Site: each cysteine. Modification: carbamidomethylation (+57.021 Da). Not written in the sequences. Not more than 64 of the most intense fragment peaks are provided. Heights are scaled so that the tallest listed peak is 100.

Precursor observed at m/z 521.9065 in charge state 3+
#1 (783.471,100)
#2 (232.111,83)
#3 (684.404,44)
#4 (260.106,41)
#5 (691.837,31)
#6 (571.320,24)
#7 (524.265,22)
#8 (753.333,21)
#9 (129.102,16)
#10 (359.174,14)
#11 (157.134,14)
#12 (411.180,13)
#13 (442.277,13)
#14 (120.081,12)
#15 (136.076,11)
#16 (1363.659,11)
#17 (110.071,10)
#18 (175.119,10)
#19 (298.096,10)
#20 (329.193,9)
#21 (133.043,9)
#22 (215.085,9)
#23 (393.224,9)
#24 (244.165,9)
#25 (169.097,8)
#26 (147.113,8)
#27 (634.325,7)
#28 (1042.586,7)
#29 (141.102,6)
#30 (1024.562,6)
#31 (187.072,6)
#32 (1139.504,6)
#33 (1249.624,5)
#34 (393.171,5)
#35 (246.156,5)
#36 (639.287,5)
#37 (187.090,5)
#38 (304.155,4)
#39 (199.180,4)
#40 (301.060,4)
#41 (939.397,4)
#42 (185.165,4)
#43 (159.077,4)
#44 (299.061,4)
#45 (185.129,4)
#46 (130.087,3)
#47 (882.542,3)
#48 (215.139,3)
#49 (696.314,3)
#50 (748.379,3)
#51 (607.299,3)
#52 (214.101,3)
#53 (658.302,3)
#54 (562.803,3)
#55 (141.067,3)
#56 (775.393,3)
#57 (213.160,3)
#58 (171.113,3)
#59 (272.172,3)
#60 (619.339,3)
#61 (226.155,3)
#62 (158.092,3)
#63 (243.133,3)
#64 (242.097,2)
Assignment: HCLLTGEGGDMFAR
ID confidence: 99%
Modifications: only the fixed ones
Molecular formula: C65H102N20O21S2
Calculated monoisotopic mass: 1562.6970 Da
Precursor mass error: +0.4 ppm
Explained intensity: 21%
Cleavages seen: 10 of 13
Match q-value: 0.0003
From protein: Isoaspartyl peptidase/L-asparaginase (NEMVEDRAFT_v1g114584, A7SDS7)
Location: 126-139
Neutral mass: 1562.698 Da
Identified fragments: 175.119 -> y1 +R, 246.156 -> y2 +A, 393.224 -> y3 +F, 639.287 -> y5 +DM, 696.314 -> y6 +G, 753.333 -> y7 +G, 939.397 -> y9 +GE, 298.096 -> b2 +HC, 411.180 -> b3 +L, 524.265 -> b4 +L, 158.092 -> y1-17, 393.171 -> b3-18, 607.299 -> b5-18, 304.155 -> b5-18^2, 110.071 -> imm H, 120.081 -> imm F, 133.043 -> imm C(cam)

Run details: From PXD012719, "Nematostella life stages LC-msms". Organism of origin: Nematostella vectensis. Proteolysis: trypsin. Acquisition was done on Q Exactive. Fragment m/z values are singly charged equivalents where a charge could be assigned, and as recorded otherwise.